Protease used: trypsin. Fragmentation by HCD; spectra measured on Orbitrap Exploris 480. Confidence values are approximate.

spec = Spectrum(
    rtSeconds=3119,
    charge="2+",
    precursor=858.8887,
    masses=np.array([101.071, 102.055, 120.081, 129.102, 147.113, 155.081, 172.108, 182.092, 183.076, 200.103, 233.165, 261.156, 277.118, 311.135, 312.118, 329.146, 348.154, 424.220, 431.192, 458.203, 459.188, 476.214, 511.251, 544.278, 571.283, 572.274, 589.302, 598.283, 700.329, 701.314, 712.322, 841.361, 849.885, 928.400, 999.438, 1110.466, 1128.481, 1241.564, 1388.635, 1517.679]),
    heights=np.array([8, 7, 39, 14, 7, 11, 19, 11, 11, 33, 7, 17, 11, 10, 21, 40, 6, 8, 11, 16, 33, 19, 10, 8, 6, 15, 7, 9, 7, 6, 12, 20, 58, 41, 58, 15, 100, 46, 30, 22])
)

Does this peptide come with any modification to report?
No modifications to list.

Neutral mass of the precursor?
1715.763 Da, from (m/z − 1.00728) × 2.

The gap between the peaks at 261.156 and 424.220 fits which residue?
The two peaks differ by 163.064; this matches tyrosine (Y), residue mass 163.063.

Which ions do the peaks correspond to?
* 147.113 = y1
* 261.156 = y2
* 424.220 = y3
* 511.251 = y4
* 598.283 = y5
* 712.322 = y6
* 841.361 = y7
* 928.400 = y8
* 999.438 = y9
* 1128.481 = y10
* 1241.564 = y11
* 1388.635 = y12
* 1517.679 = y13
* 200.103 = b2
* 329.146 = b3
* 476.214 = b4
* 589.302 = b5
* 129.102 = y1-H2O
* 1110.466 = y10-H2O
* 182.092 = b2-H2O
* 183.076 = b2-NH3
* 311.135 = b3-H2O
* 312.118 = b3-NH3
* 458.203 = b4-H2O
* 459.188 = b4-NH3
* 571.283 = b5-H2O
* 572.274 = b5-NH3
* 700.329 = b6-H2O
* 701.314 = b6-NH3
* 101.071 = a1
* 172.108 = a2
* 849.885 = prec-H2O 2+
* 277.118 = int. EF
* 348.154 = int. AEF
* 102.055 = E immonium
* 120.081 = F immonium

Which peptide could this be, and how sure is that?
QAEFIEASENSSYNK, very high, 99%